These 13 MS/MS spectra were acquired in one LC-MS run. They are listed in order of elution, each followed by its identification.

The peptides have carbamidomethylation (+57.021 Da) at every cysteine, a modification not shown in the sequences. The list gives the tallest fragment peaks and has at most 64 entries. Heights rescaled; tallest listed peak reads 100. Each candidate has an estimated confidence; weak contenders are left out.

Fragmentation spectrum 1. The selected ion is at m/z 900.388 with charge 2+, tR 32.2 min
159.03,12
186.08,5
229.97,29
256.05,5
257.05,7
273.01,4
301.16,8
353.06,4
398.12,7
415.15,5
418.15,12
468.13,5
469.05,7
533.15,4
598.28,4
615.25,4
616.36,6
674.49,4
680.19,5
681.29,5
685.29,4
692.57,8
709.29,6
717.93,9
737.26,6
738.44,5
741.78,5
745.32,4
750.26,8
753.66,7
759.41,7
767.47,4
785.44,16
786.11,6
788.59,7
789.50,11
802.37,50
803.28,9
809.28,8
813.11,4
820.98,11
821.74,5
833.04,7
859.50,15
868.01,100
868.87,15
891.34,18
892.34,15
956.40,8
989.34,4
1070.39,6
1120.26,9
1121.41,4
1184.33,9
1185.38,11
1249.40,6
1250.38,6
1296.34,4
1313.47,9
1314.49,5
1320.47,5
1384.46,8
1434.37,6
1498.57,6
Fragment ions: 159.03 [b2] | 229.97 [b3] | 273.01 [a4] | 301.16 [b4] | 398.12 [b5-NH3] | 415.15 [b5] | 418.15 [y3] | 468.13 [b6-H2O] | 469.05 [b6-NH3] | 533.15 [y4] | 598.28 [b7-NH3] | 615.25 [b7] | 680.19 [y5] | 785.44 [y13(2+)] | 809.28 [y6] | 820.98 [y14(2+)] | 956.40 [y7] | 1070.39 [y8] | 1184.33 [y9] | 1249.40 [b12-NH3] | 1313.47 [y10] | 1314.49 [y10 13C] | 1384.46 [y11] | 1498.57 [y12]
Potential peptides:
- SAAANAENNFEM(ox)DRDK as its M+1 isotope (confidence 0.99)
Mods: oxidation on M12

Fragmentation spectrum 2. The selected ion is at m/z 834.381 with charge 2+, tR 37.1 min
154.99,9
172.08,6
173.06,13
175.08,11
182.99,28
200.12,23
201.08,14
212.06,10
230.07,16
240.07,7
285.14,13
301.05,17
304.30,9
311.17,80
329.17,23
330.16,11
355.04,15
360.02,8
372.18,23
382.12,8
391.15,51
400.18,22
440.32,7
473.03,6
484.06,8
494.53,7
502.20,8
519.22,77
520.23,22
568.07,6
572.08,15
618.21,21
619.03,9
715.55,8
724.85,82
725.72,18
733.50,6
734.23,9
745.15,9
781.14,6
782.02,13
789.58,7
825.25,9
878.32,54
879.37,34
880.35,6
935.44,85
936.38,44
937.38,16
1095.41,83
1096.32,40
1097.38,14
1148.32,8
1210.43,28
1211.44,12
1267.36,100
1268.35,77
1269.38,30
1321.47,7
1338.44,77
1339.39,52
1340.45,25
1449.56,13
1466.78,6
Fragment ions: 173.06 [a2] | 175.08 [y1] | 182.99 [b2-H2O] | 201.08 [b2] | 301.05 [a3] | 311.17 [b3-H2O] | 329.17 [b3] | 372.18 [a4] | 382.12 [b4-H2O] | 391.15 [y3] | 400.18 [b4] | 502.20 [y4-NH3] | 519.22 [y4] | 520.23 [y4 13C] | 572.08 [b6] | 618.21 [y5] | 619.03 [y5 13C] | 724.85 [y13-H2O(2+)] | 734.23 [y13(2+)] | 781.14 [y6] | 878.32 [y7] | 879.37 [y7 13C] | 935.44 [y8] | 936.38 [y8 13C] | 1095.41 [y9] | 1096.32 [y9 13C] | 1148.32 [b11] | 1210.43 [y10] | 1211.44 [y10 13C] | 1267.36 [y11] | 1268.35 [y11 13C] | 1321.47 [y12-NH3] | 1338.44 [y12] | 1339.39 [y12 13C] | 1449.56 [y13-NH3]
Potential peptides:
- VTQAGDCGPYVQSER as its M+1 isotope (confidence 0.99)
Mods: only the fixed ones

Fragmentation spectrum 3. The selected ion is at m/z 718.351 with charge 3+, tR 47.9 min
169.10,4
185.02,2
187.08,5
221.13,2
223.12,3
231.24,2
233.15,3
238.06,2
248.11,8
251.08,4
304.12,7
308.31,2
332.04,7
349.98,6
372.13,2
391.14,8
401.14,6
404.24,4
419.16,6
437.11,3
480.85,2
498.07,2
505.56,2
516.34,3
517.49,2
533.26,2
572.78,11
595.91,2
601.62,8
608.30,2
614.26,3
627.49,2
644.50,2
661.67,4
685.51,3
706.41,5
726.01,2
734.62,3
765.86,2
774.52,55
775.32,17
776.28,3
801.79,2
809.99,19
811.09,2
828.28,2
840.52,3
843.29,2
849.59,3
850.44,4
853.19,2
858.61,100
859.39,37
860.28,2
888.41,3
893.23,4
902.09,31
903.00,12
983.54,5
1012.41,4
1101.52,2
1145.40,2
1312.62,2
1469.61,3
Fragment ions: 169.10 [b2-H2O] | 187.08 [b2] | 248.11 [y2] | 332.04 [b3-H2O] | 349.98 [b3] | 404.24 [y4] | 419.16 [b4-H2O] | 437.11 [b4] | 533.26 [y5] | 572.78 [y16(3+)] | 601.62 [y17(3+)] | 774.52 [y14(2+)] | 809.99 [y15(2+)] | 858.61 [y16(2+)] | 888.41 [y8] | 902.09 [y17(2+)] | 983.54 [y18(2+)] | 1101.52 [b11]
Potential peptides:
- EGYSPAPERGGYLNQEGVTK as its M+1 isotope (confidence 0.99)
Mods: none

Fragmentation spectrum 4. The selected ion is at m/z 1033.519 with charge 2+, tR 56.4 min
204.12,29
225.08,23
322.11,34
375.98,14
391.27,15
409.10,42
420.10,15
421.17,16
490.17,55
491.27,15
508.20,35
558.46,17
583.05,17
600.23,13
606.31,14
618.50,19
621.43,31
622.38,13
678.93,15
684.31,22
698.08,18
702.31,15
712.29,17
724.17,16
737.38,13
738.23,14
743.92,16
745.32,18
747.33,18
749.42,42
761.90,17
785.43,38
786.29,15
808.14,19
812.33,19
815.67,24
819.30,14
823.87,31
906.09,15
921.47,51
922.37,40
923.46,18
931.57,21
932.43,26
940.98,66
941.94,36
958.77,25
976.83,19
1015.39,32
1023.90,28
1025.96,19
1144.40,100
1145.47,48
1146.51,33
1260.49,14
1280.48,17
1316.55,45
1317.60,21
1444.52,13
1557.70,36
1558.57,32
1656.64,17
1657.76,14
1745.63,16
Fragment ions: 204.12 [y2] | 322.11 [b3] | 391.27 [b4-H2O] | 409.10 [b4] | 420.10 [y4] | 490.17 [b5-H2O] | 491.27 [b5-H2O 13C] | 508.20 [b5] | 621.43 [b6] | 622.38 [b6 13C] | 684.31 [y6] | 749.42 [b7] | 785.43 [y7] | 786.29 [y7 13C] | 823.87 [b15(2+)] | 921.47 [b9] | 931.57 [b17(2+)] | 940.98 [y17(2+)] | 1023.90 [parent-H2O(2+)] | 1144.40 [y10] | 1145.47 [y10 13C] | 1280.48 [b12] | 1316.55 [y12] | 1317.60 [y12 13C] | 1444.52 [y13] | 1557.70 [y14] | 1558.57 [y14 13C] | 1656.64 [y15] | 1657.76 [y15 13C]
Potential peptides:
- IAHSVLQGDPYVTTYSEGK as its M+1 isotope (confidence 0.99)
Mods: none

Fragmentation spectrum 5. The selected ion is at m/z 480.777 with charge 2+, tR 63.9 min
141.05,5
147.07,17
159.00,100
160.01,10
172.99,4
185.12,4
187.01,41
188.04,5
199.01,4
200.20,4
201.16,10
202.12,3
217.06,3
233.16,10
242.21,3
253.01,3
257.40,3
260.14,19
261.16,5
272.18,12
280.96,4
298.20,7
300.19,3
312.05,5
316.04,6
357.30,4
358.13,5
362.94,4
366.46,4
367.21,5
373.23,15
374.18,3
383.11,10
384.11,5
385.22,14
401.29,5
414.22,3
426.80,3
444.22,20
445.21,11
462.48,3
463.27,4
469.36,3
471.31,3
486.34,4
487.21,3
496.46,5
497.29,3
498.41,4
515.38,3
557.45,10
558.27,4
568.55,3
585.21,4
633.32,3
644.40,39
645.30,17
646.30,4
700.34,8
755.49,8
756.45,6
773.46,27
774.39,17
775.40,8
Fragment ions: 147.07 [y1] | 159.00 [a2] | 187.01 [b2] | 242.21 [y2-H2O] | 260.14 [y2] | 316.04 [b3] | 373.23 [y3] | 374.18 [y3 13C] | 444.22 [y4] | 557.45 [y5] | 558.27 [y5 13C] | 644.40 [y6] | 645.30 [y6 13C] | 700.34 [b7] | 755.49 [y7-H2O] | 773.46 [y7] | 774.39 [y7 13C]
Potential peptides:
- DAESIALLK as its M+1 isotope (confidence 0.99)
Mods: none

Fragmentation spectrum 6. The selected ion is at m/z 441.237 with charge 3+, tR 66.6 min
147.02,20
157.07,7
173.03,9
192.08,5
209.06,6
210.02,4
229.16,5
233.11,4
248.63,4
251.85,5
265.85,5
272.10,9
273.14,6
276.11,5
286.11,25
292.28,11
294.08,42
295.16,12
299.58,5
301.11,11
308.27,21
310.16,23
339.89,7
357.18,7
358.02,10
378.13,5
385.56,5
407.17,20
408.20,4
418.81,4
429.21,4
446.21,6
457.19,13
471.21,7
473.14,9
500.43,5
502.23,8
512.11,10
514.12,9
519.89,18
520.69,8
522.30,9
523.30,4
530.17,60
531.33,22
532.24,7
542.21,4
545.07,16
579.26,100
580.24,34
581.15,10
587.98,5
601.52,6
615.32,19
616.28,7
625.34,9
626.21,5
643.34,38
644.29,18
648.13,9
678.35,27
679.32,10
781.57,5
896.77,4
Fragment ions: 147.02 [y1] | 173.03 [b2] | 276.11 [y2-H2O] | 294.08 [y2] | 310.16 [b3] | 407.17 [y3] | 408.20 [y3 13C] | 473.14 [b4] | 502.23 [a5] | 512.11 [b5-H2O] | 514.12 [b10(2+)] | 522.30 [y4] | 530.17 [b5] | 531.33 [b5 13C] | 579.26 [y5] | 580.24 [y5 13C] | 587.98 [b11(2+)] | 643.34 [b6] | 644.29 [b6 13C] | 678.35 [y6] | 679.32 [y6 13C]
Potential peptides:
- TAHYGIVGDLFK as its M+1 isotope (confidence 0.99)
Mods: none

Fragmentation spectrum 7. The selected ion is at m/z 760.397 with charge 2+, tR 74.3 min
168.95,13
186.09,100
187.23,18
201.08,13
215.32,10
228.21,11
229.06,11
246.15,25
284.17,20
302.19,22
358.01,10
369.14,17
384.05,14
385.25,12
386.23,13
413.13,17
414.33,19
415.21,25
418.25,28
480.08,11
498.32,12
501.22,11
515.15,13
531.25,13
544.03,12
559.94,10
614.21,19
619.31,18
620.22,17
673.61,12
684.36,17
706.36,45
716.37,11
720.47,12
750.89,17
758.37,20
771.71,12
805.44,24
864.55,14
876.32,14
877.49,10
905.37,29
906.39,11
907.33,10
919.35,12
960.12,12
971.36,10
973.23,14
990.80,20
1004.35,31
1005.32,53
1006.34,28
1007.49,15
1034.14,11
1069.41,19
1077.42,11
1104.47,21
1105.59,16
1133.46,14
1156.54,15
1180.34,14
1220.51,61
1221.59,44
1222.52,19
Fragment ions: 168.95 [b2-NH3] | 186.09 [b2] | 229.06 [y2-NH3] | 246.15 [y2] | 369.14 [b4-NH3] | 386.23 [b4] | 418.25 [y4] | 515.15 [b5] | 531.25 [y5] | 614.21 [b6] | 750.89 [parent-H2O(2+)] | 758.37 [y7] | 905.37 [y8] | 906.39 [y8 13C] | 971.36 [b9-NH3] | 1004.35 [y9] | 1133.46 [y10] | 1220.51 [y11] | 1221.59 [y11 13C]
Potential peptides:
- ANISEVM(ox)NIIGDVK as its M+1 isotope (confidence 0.99)
Mods: oxidation on M7

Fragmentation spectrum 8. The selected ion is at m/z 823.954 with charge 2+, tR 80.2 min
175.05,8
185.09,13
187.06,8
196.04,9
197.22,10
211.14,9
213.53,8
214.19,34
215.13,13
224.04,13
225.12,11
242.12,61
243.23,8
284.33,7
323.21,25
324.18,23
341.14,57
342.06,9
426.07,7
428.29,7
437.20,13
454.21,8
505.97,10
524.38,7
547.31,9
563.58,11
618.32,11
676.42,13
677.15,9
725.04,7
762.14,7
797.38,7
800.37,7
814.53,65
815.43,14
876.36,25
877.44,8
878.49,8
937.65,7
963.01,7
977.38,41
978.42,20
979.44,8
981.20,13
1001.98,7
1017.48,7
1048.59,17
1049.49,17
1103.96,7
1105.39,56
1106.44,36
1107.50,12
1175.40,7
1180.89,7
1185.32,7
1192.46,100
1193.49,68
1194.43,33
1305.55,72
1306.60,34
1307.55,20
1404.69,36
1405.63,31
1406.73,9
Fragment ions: 175.05 [y1] | 214.19 [a2] | 224.04 [b2-H2O] | 242.12 [b2] | 323.21 [b3-H2O] | 341.14 [b3] | 426.07 [a4] | 437.20 [b4-NH3] | 454.21 [b4] | 524.38 [b5-NH3] | 547.31 [y4] | 676.42 [y5] | 814.53 [parent-H2O(2+)] | 876.36 [y7] | 877.44 [y7 13C] | 977.38 [y8] | 978.42 [y8 13C] | 1048.59 [y9] | 1105.39 [y10] | 1106.44 [y10 13C] | 1175.40 [y11-NH3] | 1192.46 [y11] | 1193.49 [y11 13C] | 1305.55 [y12] | 1306.60 [y12 13C] | 1404.69 [y13] | 1405.63 [y13 13C]
Potential peptides:
- QLVISGATTVEQMIR as its M+1 isotope (confidence 0.99)
Mods: none

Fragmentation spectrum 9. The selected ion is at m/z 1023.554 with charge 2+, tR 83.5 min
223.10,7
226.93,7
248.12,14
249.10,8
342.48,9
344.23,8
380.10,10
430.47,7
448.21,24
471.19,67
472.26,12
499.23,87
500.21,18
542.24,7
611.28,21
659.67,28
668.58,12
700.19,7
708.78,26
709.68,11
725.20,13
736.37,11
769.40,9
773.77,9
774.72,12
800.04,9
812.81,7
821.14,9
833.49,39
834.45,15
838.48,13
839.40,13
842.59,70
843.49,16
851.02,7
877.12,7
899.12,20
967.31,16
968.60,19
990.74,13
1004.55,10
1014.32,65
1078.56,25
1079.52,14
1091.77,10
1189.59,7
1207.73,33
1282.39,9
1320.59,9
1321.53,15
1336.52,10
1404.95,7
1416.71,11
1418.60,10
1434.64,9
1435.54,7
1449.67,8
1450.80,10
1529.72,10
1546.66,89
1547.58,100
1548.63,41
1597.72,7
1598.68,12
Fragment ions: 248.12 [y2] | 448.21 [y4] | 471.19 [a4] | 499.23 [b4] | 500.21 [b4 13C] | 611.28 [y5] | 668.58 [b12(2+)] | 725.20 [b6] | 773.77 [y14(2+)] | 833.49 [y15-H2O(2+)] | 838.48 [b7] | 842.59 [y15(2+)] | 899.12 [y16(2+)] | 967.31 [b8] | 1004.55 [y9-NH3] | 1014.32 [parent-H2O(2+)] | 1078.56 [y10] | 1079.52 [y10 13C] | 1189.59 [y11-H2O] | 1207.73 [y11] | 1320.59 [y12] | 1416.71 [b13-H2O] | 1434.64 [b13] | 1435.54 [b13 13C] | 1449.67 [y13] | 1529.72 [y14-NH3] | 1546.66 [y14] | 1597.72 [b14]
Potential peptides:
- FTIHPEIEGPLTVYSLTK as its M+1 isotope (confidence 0.99)
Mods: none

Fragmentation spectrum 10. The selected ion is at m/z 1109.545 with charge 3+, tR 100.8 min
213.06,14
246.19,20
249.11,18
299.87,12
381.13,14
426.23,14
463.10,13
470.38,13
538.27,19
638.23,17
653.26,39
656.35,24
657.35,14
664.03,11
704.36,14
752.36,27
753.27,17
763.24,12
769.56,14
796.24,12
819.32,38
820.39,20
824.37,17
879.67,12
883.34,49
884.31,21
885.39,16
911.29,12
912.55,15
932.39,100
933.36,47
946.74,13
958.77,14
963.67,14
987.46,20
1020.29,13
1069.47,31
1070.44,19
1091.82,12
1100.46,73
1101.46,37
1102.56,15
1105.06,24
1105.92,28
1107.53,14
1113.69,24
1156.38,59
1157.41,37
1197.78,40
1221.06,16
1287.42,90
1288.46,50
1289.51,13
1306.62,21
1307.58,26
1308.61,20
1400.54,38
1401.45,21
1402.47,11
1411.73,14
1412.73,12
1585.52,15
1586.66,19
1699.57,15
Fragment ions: 246.19 [y2] | 249.11 [a2] | 463.10 [b4] | 538.27 [y4] | 653.26 [y5] | 704.36 [b6] | 752.36 [y6] | 763.24 [b14(2+)] | 819.32 [b7] | 820.39 [b7 13C] | 883.34 [y7] | 884.31 [y7 13C] | 932.39 [b8] | 933.36 [b8 13C] | 963.67 [b18(2+)] | 1020.29 [b19(2+)] | 1069.47 [y8] | 1070.44 [y8 13C] | 1100.46 [b10] | 1101.46 [b10 13C] | 1113.69 [y19(2+)] | 1156.38 [y9] | 1157.41 [y9 13C] | 1197.78 [y21(2+)] | 1287.42 [y10] | 1288.46 [y10 13C] | 1400.54 [y11] | 1401.45 [y11 13C] | 1411.73 [b13] | 1412.73 [b13 13C] | 1585.52 [y13] | 1699.57 [y14]
Potential peptides:
- YLGEKIDIPAPDVNTNGQIMSWMVDEYVK as its M+1 isotope (confidence 0.98)
Mods: none

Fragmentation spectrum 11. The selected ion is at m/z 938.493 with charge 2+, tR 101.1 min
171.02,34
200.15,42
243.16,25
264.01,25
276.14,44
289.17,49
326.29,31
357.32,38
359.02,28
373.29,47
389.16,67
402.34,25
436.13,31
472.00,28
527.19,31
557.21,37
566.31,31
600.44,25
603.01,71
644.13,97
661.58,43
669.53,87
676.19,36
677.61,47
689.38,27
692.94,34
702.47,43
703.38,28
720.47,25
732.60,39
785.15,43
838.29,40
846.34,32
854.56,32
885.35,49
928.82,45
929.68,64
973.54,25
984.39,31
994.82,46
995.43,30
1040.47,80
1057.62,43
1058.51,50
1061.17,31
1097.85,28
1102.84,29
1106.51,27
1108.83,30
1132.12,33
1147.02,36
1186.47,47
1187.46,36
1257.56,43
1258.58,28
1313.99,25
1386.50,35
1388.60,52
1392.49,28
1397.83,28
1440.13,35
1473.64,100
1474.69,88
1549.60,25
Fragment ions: 276.14 [y2] | 289.17 [b3] | 389.16 [y3] | 402.34 [b4] | 472.00 [b5-NH3] | 600.44 [b6-H2O] | 689.38 [b7] | 702.47 [y6] | 928.82 [parent-H2O(2+)] | 1057.62 [y9] | 1186.47 [y10] | 1187.46 [y10 13C] | 1257.56 [y11] | 1258.58 [y11 13C] | 1386.50 [y12] | 1473.64 [y13] | 1474.69 [y13 13C]
Potential peptides:
- SSNLSEAEQNILSLLEK as its M+1 isotope (confidence 0.99)
Mods: none

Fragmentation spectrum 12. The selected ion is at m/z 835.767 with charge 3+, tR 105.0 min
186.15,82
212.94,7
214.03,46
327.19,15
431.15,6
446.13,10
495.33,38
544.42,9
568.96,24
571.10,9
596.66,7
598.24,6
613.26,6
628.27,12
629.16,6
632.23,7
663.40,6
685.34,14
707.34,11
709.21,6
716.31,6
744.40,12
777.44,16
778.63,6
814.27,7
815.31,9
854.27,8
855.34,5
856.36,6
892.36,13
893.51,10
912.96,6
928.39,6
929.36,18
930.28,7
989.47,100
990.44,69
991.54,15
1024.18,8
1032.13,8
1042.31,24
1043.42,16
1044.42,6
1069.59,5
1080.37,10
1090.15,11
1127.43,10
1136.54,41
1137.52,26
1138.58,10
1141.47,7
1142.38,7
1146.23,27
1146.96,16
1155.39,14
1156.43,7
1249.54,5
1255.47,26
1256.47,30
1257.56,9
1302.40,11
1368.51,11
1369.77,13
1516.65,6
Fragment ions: 186.15 [a2] | 214.03 [b2] | 327.19 [b3] | 446.13 [y4] | 495.33 [y9(2+)] | 568.96 [y10(2+)] | 571.10 [b11(2+)] | 628.27 [b12(2+)] | 707.34 [b7] | 777.44 [y7] | 778.63 [y7 13C] | 854.27 [b8] | 892.36 [y8] | 989.47 [y9] | 990.44 [y9 13C] | 1032.13 [y19(2+)] | 1136.54 [y10] | 1137.52 [y10 13C] | 1141.47 [b11] | 1146.23 [y21(2+)] | 1249.54 [y11] | 1255.47 [b12] | 1368.51 [b13]
Potential peptides:
- NVIDAGHFGTENIFPDAFLSLVK as its M+1 isotope (confidence 0.98)
Mods: none

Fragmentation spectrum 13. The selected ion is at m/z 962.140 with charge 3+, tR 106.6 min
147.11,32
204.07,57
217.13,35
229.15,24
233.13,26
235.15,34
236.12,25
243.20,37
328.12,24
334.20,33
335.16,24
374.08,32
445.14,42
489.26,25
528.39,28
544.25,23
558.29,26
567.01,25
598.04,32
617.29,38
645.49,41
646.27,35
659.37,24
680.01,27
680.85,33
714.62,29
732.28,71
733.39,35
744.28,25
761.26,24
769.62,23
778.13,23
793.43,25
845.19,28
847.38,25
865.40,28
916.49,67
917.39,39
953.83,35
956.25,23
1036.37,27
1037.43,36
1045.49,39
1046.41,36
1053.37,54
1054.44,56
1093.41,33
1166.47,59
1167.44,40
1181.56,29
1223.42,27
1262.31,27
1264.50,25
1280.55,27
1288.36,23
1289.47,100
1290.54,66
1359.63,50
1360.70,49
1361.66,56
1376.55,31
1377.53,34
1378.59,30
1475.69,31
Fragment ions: 147.11 [y1] | 204.07 [y2] | 233.13 [a2] | 374.08 [y4] | 489.26 [y5] | 617.29 [y6] | 645.49 [y12(2+)] | 680.01 [y13-H2O(2+)] | 732.28 [y7] | 733.39 [y7 13C] | 916.49 [y9] | 917.39 [y9 13C] | 1036.37 [b9-NH3] | 1037.43 [y19(2+)] | 1045.49 [y10] | 1053.37 [b9] | 1166.47 [b10] | 1167.44 [b10 13C] | 1289.47 [y12] | 1290.54 [y12 13C] | 1376.55 [y13] | 1475.69 [y14]
Potential peptides:
- FLGEYEANEILEVSPFEAIDQDGIGK as its M+1 isotope (confidence 0.98)
Mods: none

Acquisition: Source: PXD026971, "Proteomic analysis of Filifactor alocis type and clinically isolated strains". The sample comes from Filifactor alocis. Experimental condition: material: cells; medium: fastidious anaerobe agar; time: 3 days; extract: tryptic digest (PreOmics iST). The sample was digested using trypsin. The instrument was Orbitrap Fusion, and the fragmentation method was HCD. MS2 resolution: low (0.5 m/z tolerance).